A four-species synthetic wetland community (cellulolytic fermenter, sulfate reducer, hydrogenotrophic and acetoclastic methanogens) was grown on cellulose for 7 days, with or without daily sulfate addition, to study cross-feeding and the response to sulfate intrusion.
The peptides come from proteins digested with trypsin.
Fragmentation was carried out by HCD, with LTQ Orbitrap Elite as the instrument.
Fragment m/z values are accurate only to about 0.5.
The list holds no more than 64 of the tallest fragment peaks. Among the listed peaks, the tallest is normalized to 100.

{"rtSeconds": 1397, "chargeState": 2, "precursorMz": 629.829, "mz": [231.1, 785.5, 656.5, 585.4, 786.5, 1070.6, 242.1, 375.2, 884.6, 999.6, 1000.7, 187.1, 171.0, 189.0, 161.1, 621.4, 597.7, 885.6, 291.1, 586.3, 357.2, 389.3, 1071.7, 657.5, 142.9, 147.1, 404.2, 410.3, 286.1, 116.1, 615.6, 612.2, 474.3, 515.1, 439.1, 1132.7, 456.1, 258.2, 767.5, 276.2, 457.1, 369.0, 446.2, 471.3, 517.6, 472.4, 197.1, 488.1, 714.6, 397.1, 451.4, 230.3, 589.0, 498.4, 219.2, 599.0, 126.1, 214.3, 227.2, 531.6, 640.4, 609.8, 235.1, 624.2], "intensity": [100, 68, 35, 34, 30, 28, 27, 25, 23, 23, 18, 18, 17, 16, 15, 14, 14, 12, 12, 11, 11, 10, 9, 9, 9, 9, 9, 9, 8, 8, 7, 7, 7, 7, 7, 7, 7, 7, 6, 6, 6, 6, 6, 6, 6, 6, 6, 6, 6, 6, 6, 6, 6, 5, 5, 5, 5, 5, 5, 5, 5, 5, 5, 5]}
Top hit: STADVEAPVLEK (0.99)
Modified residues: none
Formula: C54H91N13O21
Explained intensity: 56%
Bond coverage: 9 of 11
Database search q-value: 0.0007
Organism: Ruminiclostridium cellulolyticum
Peptide ends: one end was not made by the enzyme
Order not fixed by the main ion series: S1-T2, P8-V9
Assigned peaks:
- 785.5: y7
- 656.5: y6
- 585.4: y5
- 786.5: y7 isotope
- 1070.6: y10
- 242.1: b3-H2O
- 375.2: b4
- 884.6: y8
- 999.6: y9
- 1000.7: y9 isotope
- 171.0: b2-H2O
- 189.0: b2
- 161.1: a2
- 885.6: y8 isotope
- 586.3: y5 isotope
- 357.2: b4-H2O
- 389.3: y3
- 1071.7: y10 isotope
- 657.5: y6 isotope
- 147.1: y1
- 474.3: b5
- 258.2: y2-H2O
- 767.5: y7-H2O
- 276.2: y2
- 446.2: a5
- 471.3: y4-NH3